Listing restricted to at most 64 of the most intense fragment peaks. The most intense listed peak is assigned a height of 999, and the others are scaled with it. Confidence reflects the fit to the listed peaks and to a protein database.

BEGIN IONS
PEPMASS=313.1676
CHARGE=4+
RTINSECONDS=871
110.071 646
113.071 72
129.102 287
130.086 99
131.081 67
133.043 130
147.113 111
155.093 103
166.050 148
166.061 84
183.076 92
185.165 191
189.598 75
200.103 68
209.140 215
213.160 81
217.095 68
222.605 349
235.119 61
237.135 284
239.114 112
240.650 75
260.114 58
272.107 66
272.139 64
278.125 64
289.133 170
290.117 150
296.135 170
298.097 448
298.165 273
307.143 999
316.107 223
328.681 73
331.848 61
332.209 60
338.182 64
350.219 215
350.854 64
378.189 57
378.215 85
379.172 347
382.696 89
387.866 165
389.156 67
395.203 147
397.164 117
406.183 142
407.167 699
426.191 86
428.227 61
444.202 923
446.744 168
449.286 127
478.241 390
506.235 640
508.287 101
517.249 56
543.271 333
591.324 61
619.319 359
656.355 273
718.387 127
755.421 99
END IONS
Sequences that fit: {"AQGTHVLVHC(+57.02)K": "confident, 99%"}
Mods: carbamidomethylation on C10
Mass error: +1.3 ppm
Bonds covered: 9 of 10
Measured neutral mass: 1248.641 Da
What each peak is:
* 147.11 = y1
* 307.14 = y2
* 444.20 = y3
* 222.61 = y3^2
* 543.27 = y4
* 272.14 = y4^2
* 656.36 = y5
* 328.68 = y5^2
* 755.42 = y6
* 378.22 = y6^2
* 446.74 = y7^2
* 298.17 = y7^3
* 331.85 = y8^3
* 350.85 = y9^3
* 200.10 = b2
* 129.10 = y1-18
* 130.09 = y1-17
* 289.13 = y2-18
* 290.12 = y2-17
* 426.19 = y3-18
* 183.08 = b2-17
* 239.11 = b3-18
* 185.17 = int. VL-28
* 209.14 = int. HV-28
* 213.16 = int. VL
* 237.14 = int. HV
* 278.13 = int. GTH-18
* 296.14 = int. GTH
* 298.10 = int. HC(+57.02)
* 338.18 = int. THV
* 350.22 = int. HVL
* 395.20 = int. GTHV
* 397.16 = int. VHC(+57.02)
* 449.29 = int. HVLV
* 110.07 = imm H
* 133.04 = imm C(cam)

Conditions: The material is from Homo sapiens. Conditions of this sample: clinical group: histologically normal; time: adult; material: prostate; extract: basic reversed-phase peptide fractionation; method: basic reversed-phase fractionation, LTQ Orbitrap Elite; fraction: 02. The protein sample was treated with trypsin for digestion. Fragmentation mode: HCD.